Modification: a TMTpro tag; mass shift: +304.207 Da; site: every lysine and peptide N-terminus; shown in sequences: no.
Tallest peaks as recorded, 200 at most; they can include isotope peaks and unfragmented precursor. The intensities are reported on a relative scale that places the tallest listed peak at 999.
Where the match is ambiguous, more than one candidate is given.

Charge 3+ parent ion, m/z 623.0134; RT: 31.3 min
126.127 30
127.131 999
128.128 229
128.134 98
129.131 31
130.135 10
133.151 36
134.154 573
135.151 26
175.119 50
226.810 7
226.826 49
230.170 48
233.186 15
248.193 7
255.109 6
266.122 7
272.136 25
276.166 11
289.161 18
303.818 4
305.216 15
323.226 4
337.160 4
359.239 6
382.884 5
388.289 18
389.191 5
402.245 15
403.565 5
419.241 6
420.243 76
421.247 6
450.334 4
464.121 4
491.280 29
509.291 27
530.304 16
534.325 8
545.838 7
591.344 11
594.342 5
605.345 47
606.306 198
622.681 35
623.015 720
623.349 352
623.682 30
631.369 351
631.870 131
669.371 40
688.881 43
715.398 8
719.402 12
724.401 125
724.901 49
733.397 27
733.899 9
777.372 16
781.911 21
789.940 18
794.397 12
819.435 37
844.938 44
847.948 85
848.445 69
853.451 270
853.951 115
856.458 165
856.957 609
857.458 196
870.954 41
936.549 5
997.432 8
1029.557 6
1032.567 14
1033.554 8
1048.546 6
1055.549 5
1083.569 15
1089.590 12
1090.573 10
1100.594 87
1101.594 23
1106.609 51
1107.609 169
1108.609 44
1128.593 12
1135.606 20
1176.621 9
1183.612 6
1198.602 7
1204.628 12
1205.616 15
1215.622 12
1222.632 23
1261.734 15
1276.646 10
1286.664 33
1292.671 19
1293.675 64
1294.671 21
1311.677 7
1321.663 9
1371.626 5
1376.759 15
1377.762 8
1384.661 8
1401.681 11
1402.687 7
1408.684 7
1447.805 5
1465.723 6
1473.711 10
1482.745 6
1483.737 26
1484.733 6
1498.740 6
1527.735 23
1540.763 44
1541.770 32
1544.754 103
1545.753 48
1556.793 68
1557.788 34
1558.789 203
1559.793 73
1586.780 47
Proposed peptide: DAN[Deamidated]GNKQQINR [99%]
Modifications: deamidation on N3
Molecular formula: C65[13C]14H133N21[15N]4O26
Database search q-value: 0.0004
Precursor neutral mass: 1866.018 Da
Order not shown by the fragments: G4-N5
Interpreted peaks: 175.12 (y1 +R), 289.16 (y2 +N), 402.25 (y3 +I), 530.30 (y4 +Q), 545.84 (y6²⁺ +KQ), 1261.73 (y8 +GN), 631.37 (y8²⁺), 421.25 (y8³⁺), 1376.76 (y9 +N[Deamidated]), 688.88 (y9²⁺), 1447.81 (y10 +A), 724.40 (y10²⁺), 420.24 (b1 +D), 491.28 (b2 +A), 606.31 (b3 +N[Deamidated]), 777.37 (b5 +GN), 605.35 (b6²⁺ +K), 669.37 (b7²⁺ +Q), 733.40 (b8²⁺ +Q), 789.94 (b9²⁺ +I), 272.14 (y2-NH3), 594.34 (y7-NH3²⁺), 623.02 (precursor³⁺), 719.40 (int(N[Deamidated]GNK)), 305.22 (whole tag), 126.13 (reporter ion), 127.13 (reporter ion), 128.13 (reporter ion), 128.13 (reporter ion), 129.13 (reporter ion), 130.14 (reporter ion), 133.15 (reporter ion), 134.15 (reporter ion), 135.15 (reporter ion), 623.35 (precursor³⁺ M+1), 623.68 (precursor³⁺ M+2), 631.87 (y8²⁺ M+1), 724.90 (y10²⁺ M+1), 733.90 (b8²⁺ M+1), 1377.76 (y9 M+1)

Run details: The enzyme used for digestion was trypsin. Spectra from Orbitrap Fusion Lumos.